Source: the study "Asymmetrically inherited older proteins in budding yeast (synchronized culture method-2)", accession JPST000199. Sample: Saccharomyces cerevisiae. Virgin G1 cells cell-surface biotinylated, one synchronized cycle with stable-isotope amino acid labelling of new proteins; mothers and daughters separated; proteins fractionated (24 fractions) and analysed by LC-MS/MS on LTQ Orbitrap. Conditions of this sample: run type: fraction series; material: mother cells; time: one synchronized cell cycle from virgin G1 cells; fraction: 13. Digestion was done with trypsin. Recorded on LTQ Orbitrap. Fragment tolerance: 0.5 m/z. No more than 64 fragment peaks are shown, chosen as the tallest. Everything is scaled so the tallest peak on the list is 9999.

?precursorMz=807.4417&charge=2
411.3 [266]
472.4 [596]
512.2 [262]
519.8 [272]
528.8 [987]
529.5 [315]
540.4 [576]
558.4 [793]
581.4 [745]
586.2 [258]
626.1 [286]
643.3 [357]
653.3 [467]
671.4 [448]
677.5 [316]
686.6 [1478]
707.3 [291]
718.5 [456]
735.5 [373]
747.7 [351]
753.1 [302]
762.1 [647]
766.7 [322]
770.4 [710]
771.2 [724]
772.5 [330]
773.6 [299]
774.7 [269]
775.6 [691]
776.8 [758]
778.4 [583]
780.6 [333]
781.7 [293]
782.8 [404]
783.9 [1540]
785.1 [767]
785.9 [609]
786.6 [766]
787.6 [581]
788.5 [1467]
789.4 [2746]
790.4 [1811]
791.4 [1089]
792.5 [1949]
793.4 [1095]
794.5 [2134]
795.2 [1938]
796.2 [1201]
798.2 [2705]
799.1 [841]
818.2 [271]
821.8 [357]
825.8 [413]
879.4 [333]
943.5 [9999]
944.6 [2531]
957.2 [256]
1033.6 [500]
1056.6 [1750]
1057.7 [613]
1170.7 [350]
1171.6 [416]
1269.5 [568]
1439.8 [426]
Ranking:
  LESLDIPAGHHVAVR | 99%
Monoisotopic mass: 1612.8685 Da | Precursor error: +0.2 ppm | Matched intensity: 46% | From protein: Plasma membrane-associated coenzyme Q6 reductase PGA3 (PGA3, Q12746) | Location: 98-112 | Organism: Saccharomyces cerevisiae | Precursor neutral mass: 1612.869 Da
Peaks accounted for: 581.4: y(5) | 718.5: y(6) | 775.6: y(7) | 943.5: y(9) | 472.4: y(9)²⁺ | 1056.6: y(10) | 528.8: y(10)²⁺ | 1171.6: y(11) | 686.6: y(13)²⁺ | 558.4: b(5) | 671.4: b(6) | 1033.6: b(10) | 1170.7: b(11) | 1439.8: b(14) | 540.4: b(5)-H2O | 653.3: b(6)-H2O | 643.3: a(6) | 798.2: precursor-H2O²⁺ | 944.6: y(9) 13C | 1057.7: y(10) 13C